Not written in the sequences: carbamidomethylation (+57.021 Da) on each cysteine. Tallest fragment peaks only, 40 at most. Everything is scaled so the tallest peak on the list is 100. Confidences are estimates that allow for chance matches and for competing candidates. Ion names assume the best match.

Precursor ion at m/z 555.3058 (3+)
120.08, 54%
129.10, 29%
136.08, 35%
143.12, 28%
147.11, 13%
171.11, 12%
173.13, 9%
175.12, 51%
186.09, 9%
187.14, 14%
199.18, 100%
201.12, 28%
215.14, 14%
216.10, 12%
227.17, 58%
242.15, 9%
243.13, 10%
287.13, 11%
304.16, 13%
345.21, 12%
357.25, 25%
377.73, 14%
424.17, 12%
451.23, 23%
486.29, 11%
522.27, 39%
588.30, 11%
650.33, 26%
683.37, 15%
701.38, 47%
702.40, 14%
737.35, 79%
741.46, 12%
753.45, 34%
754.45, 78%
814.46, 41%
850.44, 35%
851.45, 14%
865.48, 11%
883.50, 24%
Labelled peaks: LL-CO internal = 199.18; y6 = 737.35; LL internal = 227.17; b2-H2O++ = 120.08; y1 = 175.12; b6 = 701.38; b7 = 814.46; y4 = 522.27; y7 = 850.44; LS internal = 201.12; y5 = 650.33; y3 = 451.23; b6-H2O = 683.37; TL internal = 215.14; TL-CO internal = 187.14; y2 = 304.16; SQ internal = 216.10; y2-NH3 = 287.13; b5 = 588.30; LS-CO internal = 173.13
Potential peptides:
1. KQTETLLLSQAFER (confidence 0.99)
Bond coverage: 9 of 13; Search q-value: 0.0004

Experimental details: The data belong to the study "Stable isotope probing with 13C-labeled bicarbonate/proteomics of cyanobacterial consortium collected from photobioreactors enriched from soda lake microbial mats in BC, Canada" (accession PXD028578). Organism of origin: Phormidium sp. OSCR. Conditions of this sample: material: cell pellet; treatment: 13C-bicarbonate (2% 13C); setting: stirred photobioreactor, 16:8 h light:dark. Proteolysis was carried out with trypsin. Spectra from Q Exactive, fragmentation method HCD.